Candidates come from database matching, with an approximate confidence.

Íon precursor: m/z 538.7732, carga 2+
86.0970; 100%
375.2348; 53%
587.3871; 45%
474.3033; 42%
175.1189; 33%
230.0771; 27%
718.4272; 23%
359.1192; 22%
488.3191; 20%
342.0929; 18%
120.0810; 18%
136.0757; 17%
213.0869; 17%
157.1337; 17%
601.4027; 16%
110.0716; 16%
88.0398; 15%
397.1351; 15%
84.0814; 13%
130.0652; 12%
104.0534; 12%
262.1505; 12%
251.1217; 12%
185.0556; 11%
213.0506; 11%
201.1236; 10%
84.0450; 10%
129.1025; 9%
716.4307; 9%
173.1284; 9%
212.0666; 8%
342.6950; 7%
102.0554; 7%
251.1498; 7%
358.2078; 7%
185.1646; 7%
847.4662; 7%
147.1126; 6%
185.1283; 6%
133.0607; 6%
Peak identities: 175.1189 (y1 +R), 262.1505 (y2 +S), 375.2348 (y3 +L), 474.3033 (y4 +V), 587.3871 (y5 +L), 718.4272 (y6 +M), 847.4662 (y7 +E), 230.0771 (b2 +DN), 359.1192 (b3 +E), 358.2078 (y3-NH3), 212.0666 (b2-H2O), 213.0506 (b2-NH3), 342.0929 (b3-NH3), 88.0398 (a1), 173.1284 (int LS-CO), 201.1236 (int LS), 84.0450 (imm. E-H2O), 86.0970 (imm. L/I), 102.0554 (imm. E), 104.0534 (imm. M)
ID: DNEMLVLSR, almost certain, 99%
Formula: C44H77N13O16S
Theoretical neutral mass: 1075.5332 Da
Precursor error: -1.3 ppm
Backbone bonds with an ion: 7 of 8
Protein: Small RNA binding exonuclease protection factor La (ssb, A0A8C4IQ95)
Protein's organism: Dicentrarchus labrax

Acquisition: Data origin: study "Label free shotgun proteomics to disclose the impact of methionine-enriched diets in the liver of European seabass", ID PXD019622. Sample source (organism): Dicentrarchus labrax. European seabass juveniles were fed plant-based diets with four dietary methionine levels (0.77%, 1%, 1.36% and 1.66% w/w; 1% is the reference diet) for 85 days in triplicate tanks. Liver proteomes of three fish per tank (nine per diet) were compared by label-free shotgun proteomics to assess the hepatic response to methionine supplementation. The sample: material: liver; time: 85 days of feeding. Enzyme: trypsin. The instrument was Q Exactive.